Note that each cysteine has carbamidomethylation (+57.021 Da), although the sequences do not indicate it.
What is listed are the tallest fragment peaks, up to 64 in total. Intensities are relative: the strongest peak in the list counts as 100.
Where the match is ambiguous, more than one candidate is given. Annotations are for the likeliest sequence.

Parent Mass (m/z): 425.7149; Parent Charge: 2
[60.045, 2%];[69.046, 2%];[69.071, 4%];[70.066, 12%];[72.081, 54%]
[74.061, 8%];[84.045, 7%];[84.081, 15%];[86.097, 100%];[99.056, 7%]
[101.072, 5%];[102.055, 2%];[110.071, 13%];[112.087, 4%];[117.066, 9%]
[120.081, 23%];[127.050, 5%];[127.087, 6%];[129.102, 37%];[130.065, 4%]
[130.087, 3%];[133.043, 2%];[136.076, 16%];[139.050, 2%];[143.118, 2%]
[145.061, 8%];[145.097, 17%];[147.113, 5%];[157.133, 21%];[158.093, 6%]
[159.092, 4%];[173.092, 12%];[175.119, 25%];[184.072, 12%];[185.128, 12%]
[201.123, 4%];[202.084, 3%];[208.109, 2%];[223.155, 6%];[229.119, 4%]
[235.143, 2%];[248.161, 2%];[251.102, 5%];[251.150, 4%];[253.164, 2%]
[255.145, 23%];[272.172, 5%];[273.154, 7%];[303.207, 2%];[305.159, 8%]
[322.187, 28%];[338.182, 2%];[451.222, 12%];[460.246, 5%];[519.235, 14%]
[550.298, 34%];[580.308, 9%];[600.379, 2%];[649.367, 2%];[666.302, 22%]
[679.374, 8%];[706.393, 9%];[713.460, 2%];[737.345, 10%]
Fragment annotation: 175.119: y1, 272.172: y2, 519.235: y4, 666.302: y5, 737.345: y6, 185.128: b2, 158.093: y1-NH3, 255.145: y2-NH3, 157.133: a2, 60.045: immonium S, 70.066: immonium P, 86.097: immonium L/I, 112.087: immonium R-NH3, 120.081: immonium F, 133.043: immonium C(cam)
Rank 1: IAFSCPR
Reliability: 99%
Formula: C37H59N11O10S
Theoretical neutral mass: 849.4167 Da
Explained intensity: 40%
Cleavages seen: 5 of 6
Organism: Dreissena polymorpha
Measured neutral mass: 849.415 Da
Stretches of unproven order: S4-C5

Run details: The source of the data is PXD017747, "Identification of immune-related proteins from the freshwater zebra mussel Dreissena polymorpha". Sample origin: Dreissena polymorpha. Digest: trypsin. Instrument of acquisition: Q Exactive HF.